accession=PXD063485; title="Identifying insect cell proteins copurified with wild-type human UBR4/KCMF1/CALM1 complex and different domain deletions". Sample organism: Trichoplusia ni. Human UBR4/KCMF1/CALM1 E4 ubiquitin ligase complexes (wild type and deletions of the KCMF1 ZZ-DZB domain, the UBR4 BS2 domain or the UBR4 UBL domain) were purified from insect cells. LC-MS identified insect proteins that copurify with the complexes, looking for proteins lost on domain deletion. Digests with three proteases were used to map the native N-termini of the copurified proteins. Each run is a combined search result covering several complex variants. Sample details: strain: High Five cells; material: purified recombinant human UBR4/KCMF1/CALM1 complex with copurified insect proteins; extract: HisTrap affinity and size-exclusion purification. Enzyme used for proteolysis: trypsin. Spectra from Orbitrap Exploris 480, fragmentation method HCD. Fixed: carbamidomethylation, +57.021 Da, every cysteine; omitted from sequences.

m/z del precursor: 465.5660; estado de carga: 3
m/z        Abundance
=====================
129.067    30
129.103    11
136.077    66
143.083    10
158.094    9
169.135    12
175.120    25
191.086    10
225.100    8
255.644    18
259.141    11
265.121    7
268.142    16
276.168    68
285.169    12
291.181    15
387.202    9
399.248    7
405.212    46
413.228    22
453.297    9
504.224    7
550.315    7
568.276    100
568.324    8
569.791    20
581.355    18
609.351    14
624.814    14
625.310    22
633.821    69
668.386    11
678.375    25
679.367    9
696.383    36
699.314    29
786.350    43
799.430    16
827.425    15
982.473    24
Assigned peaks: 175.120 (y1); 276.168 (y2); 405.212 (y3); 568.276 (y4); 699.314 (y5); 786.350 (y6); 982.473 (y8); 569.791 (y9++); 633.821 (y10++); 129.067 (b2); 413.228 (b4); 255.644 (b5++); 609.351 (b6); 696.383 (b7); 827.425 (b8); 158.094 (y1-NH3); 259.141 (y2-NH3); 387.202 (y3-H2O); 624.814 (y10-H2O++); 625.310 (y10-NH3++); 678.375 (b7-H2O); 581.355 (a6); 668.386 (a7); 799.430 (a8); 285.169 (internal QR); 136.077 (imm Y)
Peptide: GAQRPVSMYETR
Certainty: 99%
Other candidates: n/a
Molecular formula: C58H95N19O19S | Calculated mass: 1393.6772 Da | Error: -0.8 ppm | Matched intensity: 85% | Cleavages seen: 10 of 11 | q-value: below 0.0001 | Source protein: ARF GTPase-activating protein GIT2 (LOC113504452, A0A7E5WQB4) | Residues: 551-562 | Observed mass: 1393.676 Da